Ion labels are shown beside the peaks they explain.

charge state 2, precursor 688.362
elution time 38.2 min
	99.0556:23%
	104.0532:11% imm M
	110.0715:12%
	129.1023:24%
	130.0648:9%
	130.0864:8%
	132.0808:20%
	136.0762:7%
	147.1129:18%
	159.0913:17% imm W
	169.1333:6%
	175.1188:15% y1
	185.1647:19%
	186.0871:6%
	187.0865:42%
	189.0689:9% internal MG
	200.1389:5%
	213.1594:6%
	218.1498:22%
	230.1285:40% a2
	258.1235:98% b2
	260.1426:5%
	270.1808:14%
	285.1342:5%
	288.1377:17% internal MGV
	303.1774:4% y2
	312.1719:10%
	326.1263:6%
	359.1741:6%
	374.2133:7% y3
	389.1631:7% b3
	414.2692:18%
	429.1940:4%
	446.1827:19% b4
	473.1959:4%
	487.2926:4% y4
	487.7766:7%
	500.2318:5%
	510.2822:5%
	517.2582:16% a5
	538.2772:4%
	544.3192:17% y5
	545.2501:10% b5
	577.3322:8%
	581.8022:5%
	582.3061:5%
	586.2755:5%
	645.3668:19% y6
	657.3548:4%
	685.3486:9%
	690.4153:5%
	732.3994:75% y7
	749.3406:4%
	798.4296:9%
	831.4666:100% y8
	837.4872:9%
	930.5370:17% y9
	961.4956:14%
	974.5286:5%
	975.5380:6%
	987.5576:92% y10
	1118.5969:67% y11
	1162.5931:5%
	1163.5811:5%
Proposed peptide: AWMGVVSTGLAQR [almost certain]
Calculated monoisotopic mass: 1374.7078 Da | Intensity explained: 61% | Bond coverage: 11 of 12 | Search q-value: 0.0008 | Organism: Pseudoramibacter alactolyticus | Neutral mass: 1374.709 Da | Order not fixed by the main ion series: A1-W2

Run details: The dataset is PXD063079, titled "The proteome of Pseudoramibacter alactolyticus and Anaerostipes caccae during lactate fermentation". The study's record names Anaerostipes caccae and Pseudoramibacter alactolyticus. The sample: material: cells; time: mid-exponential phase. Enzyme used for proteolysis: trypsin. The instrument was Q Exactive, and the fragmentation method was HCD.